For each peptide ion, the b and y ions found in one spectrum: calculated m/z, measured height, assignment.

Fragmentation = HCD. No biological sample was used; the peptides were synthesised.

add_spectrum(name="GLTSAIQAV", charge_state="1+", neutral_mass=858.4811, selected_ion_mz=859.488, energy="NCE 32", peaks=[(118.086,0.14,"y1"),(171.113,0.10,"b2"),(189.123,0.03,"y2"),(272.160,0.40,"b3"),(317.182,0.27,"y3"),(359.193,0.09,"b4"),(430.230,1.00,"b5"),(543.314,0.39,"b6"),(671.372,0.11,"b7"),(742.409,0.19,"b8")])

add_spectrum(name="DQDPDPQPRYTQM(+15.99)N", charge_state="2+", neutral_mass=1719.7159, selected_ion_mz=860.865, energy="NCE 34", peaks=[(133.061,0.69,"y1"),(244.093,1.00,"b2"),(280.096,0.55,"y2"),(359.120,0.92,"b3"),(408.155,0.07,"y3"),(456.173,0.06,"b4"),(463.213,0.02,"y7²⁺"),(509.202,0.03,"y4"),(527.243,0.02,"y8²⁺"),(571.199,0.08,"b5"),(575.769,0.46,"y9²⁺"),(606.768,0.01,"b10²⁺"),(633.283,0.02,"y10²⁺"),(668.252,0.03,"b6"),(672.266,0.02,"y5"),(681.809,0.21,"y11²⁺"),(721.321,0.02,"b12²⁺"),(739.322,0.02,"y12²⁺"),(796.311,0.06,"b7"),(828.367,0.04,"y6"),(925.420,0.77,"y7"),(1049.465,0.04,"b9"),(1053.478,0.07,"y8"),(1150.531,0.69,"y9"),(1212.528,0.02,"b10"),(1265.558,0.05,"y10"),(1313.576,0.02,"b11"),(1362.611,0.11,"y11"),(1441.634,0.02,"b12"),(1477.638,0.01,"y12")])

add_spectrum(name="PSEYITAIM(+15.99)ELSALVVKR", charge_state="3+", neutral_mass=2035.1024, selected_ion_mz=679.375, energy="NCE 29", peaks=[(175.119,0.15,"y1"),(185.092,0.33,"b2"),(303.214,0.11,"y2"),(307.721,0.04,"y5²⁺"),(314.135,0.31,"b3"),(343.240,0.05,"y6²⁺"),(386.756,0.11,"y7²⁺"),(402.282,0.20,"y3"),(443.298,0.11,"y8²⁺"),(477.198,0.42,"b4"),(501.351,0.27,"y4"),(507.819,0.05,"y9²⁺"),(581.337,0.24,"y10²⁺"),(590.282,0.38,"b5"),(614.435,0.27,"y5"),(637.879,0.18,"y11²⁺"),(673.397,0.25,"y12²⁺"),(685.472,0.35,"y6"),(691.330,0.18,"b6"),(723.921,0.62,"y13²⁺"),(762.367,0.31,"b7"),(772.504,1.00,"y7"),(780.463,0.38,"y14²⁺"),(861.995,0.38,"y15²⁺"),(875.451,0.22,"b8"),(885.588,0.25,"y8"),(926.516,0.36,"y16²⁺"),(970.032,0.51,"y17²⁺"),(1014.631,0.27,"y9"),(1022.486,0.04,"b9"),(1151.529,0.16,"b10"),(1161.666,0.22,"y10"),(1274.750,0.05,"y11"),(1345.787,0.04,"y12"),(1446.835,0.04,"y13")])

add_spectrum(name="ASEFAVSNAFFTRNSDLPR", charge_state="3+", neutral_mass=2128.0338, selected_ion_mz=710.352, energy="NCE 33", peaks=[(159.076,0.13,"b2"),(175.119,0.17,"y1"),(272.172,0.08,"y2"),(288.119,0.13,"b3"),(385.256,0.61,"y3"),(435.187,0.09,"b4"),(479.757,0.03,"y8²⁺"),(506.225,0.06,"b5"),(553.291,0.07,"y9²⁺"),(605.293,0.02,"b6"),(626.825,0.06,"y10²⁺"),(662.344,0.11,"y11²⁺"),(701.358,0.08,"y6"),(719.365,0.19,"y12²⁺"),(762.881,1.00,"y13²⁺"),(812.416,0.79,"y14²⁺"),(847.934,0.91,"y15²⁺"),(921.468,0.57,"y16²⁺"),(958.506,0.03,"y8"),(985.990,0.14,"y17²⁺"),(1029.506,0.06,"y18²⁺")])

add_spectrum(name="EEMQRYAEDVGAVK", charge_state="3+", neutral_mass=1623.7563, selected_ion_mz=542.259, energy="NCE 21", peaks=[(147.113,0.06,"y1"),(237.158,0.01,"y5²⁺"),(246.181,0.06,"y2"),(259.092,0.14,"b2"),(294.671,0.03,"y6²⁺"),(317.218,0.02,"y3"),(359.193,0.08,"y7²⁺"),(374.240,0.46,"y4"),(394.711,0.04,"y8²⁺"),(419.182,0.01,"b6²⁺"),(454.700,0.04,"b7²⁺"),(473.308,0.24,"y5"),(476.243,0.03,"y9²⁺"),(554.293,0.84,"y10²⁺"),(588.335,0.67,"y6"),(618.323,0.75,"y11²⁺"),(683.843,0.87,"y12²⁺"),(717.378,1.00,"y7"),(739.833,0.01,"b13²⁺"),(748.364,0.10,"y13²⁺"),(788.415,0.32,"y8"),(908.393,0.01,"b7"),(951.478,0.08,"y9")])

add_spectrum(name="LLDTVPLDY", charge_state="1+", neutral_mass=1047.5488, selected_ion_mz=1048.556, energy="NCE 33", peaks=[(182.081,0.06,"y1"),(227.175,0.32,"b2"),(297.108,0.22,"y2"),(342.202,0.22,"b3"),(410.192,0.11,"y3"),(443.250,0.28,"b4"),(507.245,1.00,"y4"),(542.318,0.04,"b5"),(606.313,0.04,"y5")])

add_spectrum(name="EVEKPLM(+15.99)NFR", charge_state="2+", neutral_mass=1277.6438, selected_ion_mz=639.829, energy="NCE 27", peaks=[(175.119,0.05,"y1"),(229.118,0.11,"b2"),(358.161,0.08,"b3"),(397.205,0.03,"y6²⁺"),(461.252,0.25,"y7²⁺"),(486.256,0.03,"b4"),(525.774,0.13,"y8²⁺"),(575.308,0.10,"y9²⁺"),(583.266,0.02,"y4"),(696.350,0.03,"y5"),(793.403,1.00,"y6"),(921.497,0.11,"y7"),(1050.540,0.15,"y8")])

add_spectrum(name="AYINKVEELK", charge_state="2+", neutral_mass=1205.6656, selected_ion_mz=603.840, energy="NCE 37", peaks=[(147.113,0.61,"y1"),(235.108,1.00,"b2"),(260.197,0.60,"y2"),(348.192,0.09,"b3"),(373.226,0.03,"y6²⁺"),(389.239,0.15,"y3"),(430.248,0.17,"y7²⁺"),(462.235,0.05,"b4"),(486.790,0.14,"y8²⁺"),(518.282,0.43,"y4"),(568.322,0.11,"y9²⁺"),(590.330,0.04,"b5"),(617.350,0.50,"y5"),(689.398,0.08,"b6"),(745.445,0.35,"y6"),(818.441,0.06,"b7"),(859.488,0.70,"y7"),(947.483,0.07,"b8"),(972.572,0.35,"y8"),(1135.636,0.02,"y9")])

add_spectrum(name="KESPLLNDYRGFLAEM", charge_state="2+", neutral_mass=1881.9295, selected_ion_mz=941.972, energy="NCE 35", peaks=[(150.058,0.28,"y1"),(258.145,0.44,"b2"),(279.101,0.10,"y2"),(345.177,0.72,"b3"),(350.138,0.06,"y3"),(442.230,0.06,"b4"),(463.222,0.06,"y4"),(555.314,0.16,"b5"),(608.820,0.04,"b10²⁺"),(668.398,0.18,"b6"),(710.865,0.16,"b12²⁺"),(767.407,0.20,"b13²⁺"),(769.887,0.10,"y13²⁺"),(782.441,0.04,"b7"),(802.925,0.20,"b14²⁺"),(813.403,0.06,"y14²⁺"),(823.413,0.14,"y7"),(867.446,0.28,"b15²⁺"),(897.468,0.22,"b8"),(986.476,1.00,"y8"),(1101.503,0.22,"y9"),(1215.546,0.54,"y10"),(1328.630,0.30,"y11"),(1441.714,0.08,"y12"),(1538.767,0.16,"y13")])